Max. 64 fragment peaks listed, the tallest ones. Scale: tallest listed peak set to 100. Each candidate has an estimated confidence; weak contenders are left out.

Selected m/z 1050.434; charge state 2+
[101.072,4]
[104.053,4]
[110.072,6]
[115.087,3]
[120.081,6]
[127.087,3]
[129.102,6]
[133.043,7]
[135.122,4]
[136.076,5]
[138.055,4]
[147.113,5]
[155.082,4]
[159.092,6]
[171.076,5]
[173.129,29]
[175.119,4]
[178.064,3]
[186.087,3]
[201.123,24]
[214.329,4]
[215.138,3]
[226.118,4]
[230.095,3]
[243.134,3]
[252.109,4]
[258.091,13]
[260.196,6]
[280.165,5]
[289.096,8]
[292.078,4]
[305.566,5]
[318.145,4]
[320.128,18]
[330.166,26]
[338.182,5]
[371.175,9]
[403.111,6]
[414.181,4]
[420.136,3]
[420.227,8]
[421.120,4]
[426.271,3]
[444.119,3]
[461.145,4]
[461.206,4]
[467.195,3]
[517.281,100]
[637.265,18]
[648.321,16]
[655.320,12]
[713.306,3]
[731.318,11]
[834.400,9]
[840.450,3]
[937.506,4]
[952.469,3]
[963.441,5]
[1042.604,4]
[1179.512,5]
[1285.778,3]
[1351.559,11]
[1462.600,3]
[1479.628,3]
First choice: SIEMC[Carbamidomethyl]QGDSEEWMPC[Carbamidomethyl]LK - confident
PTMs: carbamidomethylation on C5 and carbamidomethylation on C15
Elemental formula: C86H134N22O31S4
Theoretical neutral mass: 2098.8468 Da
Bonds covered: 13 of 16
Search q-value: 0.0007
Source protein: Myomesin-3 (Myom3, A2ABU4)
Protein positions: 409-425
Protein's organism: Mus musculus
Neutral mass: 2098.853 Da
What each peak is: 101.07 is immonium Q; 104.05 is immonium M; 129.10 is y1-H2O; 133.04 is immonium C(cam); 147.11 is y1; 159.09 is immonium W; 173.13 is a2; 186.09 is int(QG); 201.12 is b2; 215.14 is int(IE-CO); 230.10 is int(PC[Carbamidomethyl]-CO); 243.13 is int(IE); 258.09 is int(PC[Carbamidomethyl]); 260.20 is y2; 289.10 is int(C[Carbamidomethyl]Q); 292.08 is int(MC[Carbamidomethyl]); 330.17 is b3; 371.18 is int(PC[Carbamidomethyl]L); 403.11 is int(EMC[Carbamidomethyl]-H2O); 420.14 is int(MC[Carbamidomethyl]Q); 420.23 is y3; 421.12 is int(EMC[Carbamidomethyl]); 461.15 is int(C[Carbamidomethyl]QGD); 461.21 is b4; 517.28 is y4; 648.32 is y5; 731.32 is y12-H2O²⁺; 834.40 is y6; 963.44 is y7; 1179.51 is y9; 1351.56 is y11; 1462.60 is y12-NH3; 1479.63 is y12

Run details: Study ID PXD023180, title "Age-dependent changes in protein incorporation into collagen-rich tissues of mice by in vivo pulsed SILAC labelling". The sample was taken from Mus musculus. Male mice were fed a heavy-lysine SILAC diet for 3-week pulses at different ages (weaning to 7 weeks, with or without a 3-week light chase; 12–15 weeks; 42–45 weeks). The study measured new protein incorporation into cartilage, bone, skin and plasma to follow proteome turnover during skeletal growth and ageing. Conditions of this sample: treatment: pulsed SILAC heavy lysine diet. Digest: trypsin. The experiment used HCD for fragmentation.